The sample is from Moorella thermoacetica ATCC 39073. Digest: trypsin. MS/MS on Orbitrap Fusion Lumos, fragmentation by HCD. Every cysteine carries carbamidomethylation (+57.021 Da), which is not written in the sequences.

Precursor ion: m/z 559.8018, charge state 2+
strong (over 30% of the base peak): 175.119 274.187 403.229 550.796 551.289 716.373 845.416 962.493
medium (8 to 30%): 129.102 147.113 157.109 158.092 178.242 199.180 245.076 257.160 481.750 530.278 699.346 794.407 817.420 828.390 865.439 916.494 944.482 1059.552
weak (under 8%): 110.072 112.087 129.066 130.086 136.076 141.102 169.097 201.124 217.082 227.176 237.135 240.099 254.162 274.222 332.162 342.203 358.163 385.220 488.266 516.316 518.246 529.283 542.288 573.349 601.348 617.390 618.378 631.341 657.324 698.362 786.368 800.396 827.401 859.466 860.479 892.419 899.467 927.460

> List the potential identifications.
{"RPAYLDEVR": "almost certain"}

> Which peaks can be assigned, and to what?
274.187 -> y2 | 845.416 -> b7 | 716.373 -> b6 | 551.289 -> precursor-NH3++ | 962.493 -> y8 | 175.119 -> y1 | 403.229 -> y3 | 550.796 -> precursor-H2O++ | 157.109 -> y1-H2O | 699.346 -> b6-NH3 | 817.420 -> a7 | 828.390 -> b7-NH3 | 865.439 -> y7 | 944.482 -> b8 | 794.407 -> y6 | 158.092 -> y1-NH3 | 245.076 -> int DE | 916.494 -> a8 | 481.750 -> y8++ | 257.160 -> y2-NH3 | 601.348 -> b5 | 698.362 -> b6-H2O | 488.266 -> b4 | 254.162 -> b2 | 631.341 -> y5 | 827.401 -> b7-H2O | 169.097 -> int PA | 573.349 -> a5 | 385.220 -> y3-H2O | 141.102 -> int PA-CO | 927.460 -> b8-NH3 | 332.162 -> int PAY | 136.076 -> Imm-Y | 217.082 -> int DE-CO | 112.087 -> Imm-R-NH3 | 237.135 -> b2-NH3 | 358.163 -> int LDE

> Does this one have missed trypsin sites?
No missed cleavages.

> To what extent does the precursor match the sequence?
Using the theoretical m/z of 559.8013, one obtains an error of +0.9 ppm.

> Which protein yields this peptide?
Phosphoribosylformylglycinamidine synthase subunit PurL (purL, Q2RGU5), residues 375 to 383 (not unique: other genes encoding it, 1).

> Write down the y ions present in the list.
y1, y2, y3, y5, y6, y7 and y8.